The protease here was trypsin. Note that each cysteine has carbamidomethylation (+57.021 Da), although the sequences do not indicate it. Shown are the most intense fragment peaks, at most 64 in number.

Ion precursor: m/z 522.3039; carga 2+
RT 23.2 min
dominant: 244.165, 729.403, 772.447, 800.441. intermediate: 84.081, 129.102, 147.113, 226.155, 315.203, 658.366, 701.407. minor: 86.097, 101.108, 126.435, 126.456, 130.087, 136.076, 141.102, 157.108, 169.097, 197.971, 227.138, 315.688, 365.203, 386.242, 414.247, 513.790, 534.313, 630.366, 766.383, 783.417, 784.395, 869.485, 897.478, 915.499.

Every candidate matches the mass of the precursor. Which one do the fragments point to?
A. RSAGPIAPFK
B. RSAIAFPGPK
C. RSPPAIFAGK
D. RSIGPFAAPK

D, that is, RSIGPFAAPK. Matching b and y ions: 2 for A, 4 for B, 2 for C and 11 for D.

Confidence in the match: firm, 99%
Interpreted peaks: 147.11: y1, 244.17: y2, 315.20: y3, 386.24: y4, 630.37: y6, 315.69: y6²⁺, 414.25: b4, 658.37: b6, 729.40: b7, 365.20: b7²⁺, 800.44: b8, 129.10: y1-H2O, 130.09: y1-NH3, 226.16: y2-H2O, 227.14: y2-NH3, 869.49: y9-H2O, 783.42: b8-NH3, 701.41: a7, 772.45: a8, 513.79: p-NH3²⁺, 141.10: internal AP-CO, 169.10: internal AP, 84.08: Imm-K-NH3, 86.10: Imm-L/I, 101.11: Imm-K